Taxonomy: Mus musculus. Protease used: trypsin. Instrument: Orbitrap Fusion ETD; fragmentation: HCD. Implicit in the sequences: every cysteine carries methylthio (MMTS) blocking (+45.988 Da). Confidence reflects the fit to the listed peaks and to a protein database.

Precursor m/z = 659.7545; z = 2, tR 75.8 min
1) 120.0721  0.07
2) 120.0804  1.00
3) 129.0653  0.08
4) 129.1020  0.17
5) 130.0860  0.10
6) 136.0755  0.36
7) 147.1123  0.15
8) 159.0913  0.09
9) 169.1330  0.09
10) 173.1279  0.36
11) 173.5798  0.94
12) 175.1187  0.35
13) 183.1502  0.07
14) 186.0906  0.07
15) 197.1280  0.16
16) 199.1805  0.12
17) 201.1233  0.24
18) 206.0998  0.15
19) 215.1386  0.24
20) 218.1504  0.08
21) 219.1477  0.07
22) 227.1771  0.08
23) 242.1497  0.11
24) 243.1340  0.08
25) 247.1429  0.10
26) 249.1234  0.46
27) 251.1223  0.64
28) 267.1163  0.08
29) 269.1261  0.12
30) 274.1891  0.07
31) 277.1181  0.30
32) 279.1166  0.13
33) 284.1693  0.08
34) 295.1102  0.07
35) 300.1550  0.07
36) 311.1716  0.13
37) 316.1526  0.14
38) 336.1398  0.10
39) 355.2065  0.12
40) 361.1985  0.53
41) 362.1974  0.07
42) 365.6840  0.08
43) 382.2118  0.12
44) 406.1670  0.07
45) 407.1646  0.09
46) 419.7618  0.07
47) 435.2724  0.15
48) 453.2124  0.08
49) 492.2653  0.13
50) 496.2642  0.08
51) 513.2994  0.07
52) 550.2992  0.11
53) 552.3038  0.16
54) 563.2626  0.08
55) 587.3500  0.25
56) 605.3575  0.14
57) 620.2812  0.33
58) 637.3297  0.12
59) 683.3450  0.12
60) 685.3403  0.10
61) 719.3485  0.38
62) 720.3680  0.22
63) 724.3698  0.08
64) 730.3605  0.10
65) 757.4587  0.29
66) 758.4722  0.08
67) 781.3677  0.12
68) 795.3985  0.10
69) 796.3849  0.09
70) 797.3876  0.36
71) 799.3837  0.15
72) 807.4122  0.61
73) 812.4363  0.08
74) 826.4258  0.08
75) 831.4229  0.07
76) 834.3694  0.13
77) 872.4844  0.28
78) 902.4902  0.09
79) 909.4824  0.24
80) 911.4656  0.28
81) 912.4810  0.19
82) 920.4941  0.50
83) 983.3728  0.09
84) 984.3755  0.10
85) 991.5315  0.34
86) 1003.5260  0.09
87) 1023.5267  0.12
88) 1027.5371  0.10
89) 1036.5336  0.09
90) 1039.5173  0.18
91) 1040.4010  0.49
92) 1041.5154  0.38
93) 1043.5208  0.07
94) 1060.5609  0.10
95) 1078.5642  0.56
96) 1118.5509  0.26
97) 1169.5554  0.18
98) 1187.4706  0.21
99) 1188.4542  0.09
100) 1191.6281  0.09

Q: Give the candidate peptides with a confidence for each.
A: MFGCDVGSDWR, probability 99%

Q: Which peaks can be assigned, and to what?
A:
| m/z | ion |
|---|---|
| 120.0804 | immonium F |
| 251.1223 | a2 |
| 361.1985 | y2 |
| 1040.4010 | y9 |
| 719.3485 | y6 |
| 175.1187 | y1 |
| 620.2812 | y5 |
| 1187.4706 | y10 |
| 834.3694 | y7 |
| 279.1166 | b2 |
| 336.1398 | b3 |
| 984.3755 | y8 13C |
| 983.3728 | y8 |
| 159.0913 | immonium W |
| 563.2626 | y4 |